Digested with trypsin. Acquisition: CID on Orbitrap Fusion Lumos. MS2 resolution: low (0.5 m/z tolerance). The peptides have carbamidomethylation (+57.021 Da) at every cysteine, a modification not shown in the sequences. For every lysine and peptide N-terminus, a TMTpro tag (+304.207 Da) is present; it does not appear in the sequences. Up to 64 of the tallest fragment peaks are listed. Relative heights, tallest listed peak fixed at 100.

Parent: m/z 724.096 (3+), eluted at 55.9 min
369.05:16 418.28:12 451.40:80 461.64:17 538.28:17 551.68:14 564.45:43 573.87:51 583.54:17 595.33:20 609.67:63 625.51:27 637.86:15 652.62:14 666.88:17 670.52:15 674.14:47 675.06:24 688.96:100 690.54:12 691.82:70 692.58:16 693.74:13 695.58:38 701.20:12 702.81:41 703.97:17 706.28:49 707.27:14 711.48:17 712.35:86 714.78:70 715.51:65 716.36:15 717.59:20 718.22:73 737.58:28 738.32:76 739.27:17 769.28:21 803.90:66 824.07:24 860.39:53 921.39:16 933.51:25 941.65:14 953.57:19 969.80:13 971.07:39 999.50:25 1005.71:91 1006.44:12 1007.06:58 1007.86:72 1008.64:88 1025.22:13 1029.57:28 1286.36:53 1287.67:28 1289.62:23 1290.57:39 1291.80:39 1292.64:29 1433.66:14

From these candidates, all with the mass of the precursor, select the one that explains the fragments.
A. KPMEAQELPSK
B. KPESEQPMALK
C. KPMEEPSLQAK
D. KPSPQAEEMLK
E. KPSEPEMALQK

Candidate D, KPSPQAEEMLK. Counting the matched b and y ions gives 11 for A, 10 for B, 8 for C, 19 for D and 13 for E.

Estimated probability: 0.99
Identified fragments:
y1 451.40
b8++ 738.32
b9++ 803.90
b6++ 609.67
b10++ 860.39
b5++ 573.87
b7++ 674.14
y2 564.45
y3 695.58
b1 737.58
y8++ 625.51
y10++ 717.59
y5 953.57
b3++ 461.64
y10 1433.66